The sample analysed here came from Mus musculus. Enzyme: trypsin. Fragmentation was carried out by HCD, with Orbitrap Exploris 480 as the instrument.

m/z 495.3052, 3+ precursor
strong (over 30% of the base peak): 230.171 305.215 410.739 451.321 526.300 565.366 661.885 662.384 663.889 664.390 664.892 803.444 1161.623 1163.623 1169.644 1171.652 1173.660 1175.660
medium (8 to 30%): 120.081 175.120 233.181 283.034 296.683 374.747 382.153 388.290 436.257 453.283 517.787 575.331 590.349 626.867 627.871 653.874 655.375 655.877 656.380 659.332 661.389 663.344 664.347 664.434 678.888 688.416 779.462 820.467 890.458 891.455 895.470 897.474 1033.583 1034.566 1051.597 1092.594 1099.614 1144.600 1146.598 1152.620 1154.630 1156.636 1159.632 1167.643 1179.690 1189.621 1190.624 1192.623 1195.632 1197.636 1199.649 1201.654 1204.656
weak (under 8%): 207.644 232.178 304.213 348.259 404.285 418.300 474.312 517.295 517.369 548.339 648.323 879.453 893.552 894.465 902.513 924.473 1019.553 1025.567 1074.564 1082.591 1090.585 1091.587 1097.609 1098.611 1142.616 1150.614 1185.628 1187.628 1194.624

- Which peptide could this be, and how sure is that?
  [+304.2071]-MRLDVNK[+304.2071] (very strong)

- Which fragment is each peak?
  451.321	y1
565.366	y2
664.434	y3
779.462	y4
436.257	b1
296.683	b2²⁺
820.467	b4
410.739	b4²⁺
1033.583	b6
517.295	b6²⁺
548.339	y2-NH3
575.331	b2-NH3
688.416	b3-NH3
803.444	b4-NH3
902.513	b5-NH3
305.215	cleaved tag

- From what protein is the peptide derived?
  Gamma-aminobutyric acid receptor subunit beta-2 (Gabrb2, P63137), residues 353 to 359.

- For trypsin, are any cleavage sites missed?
  1 in total, after R2.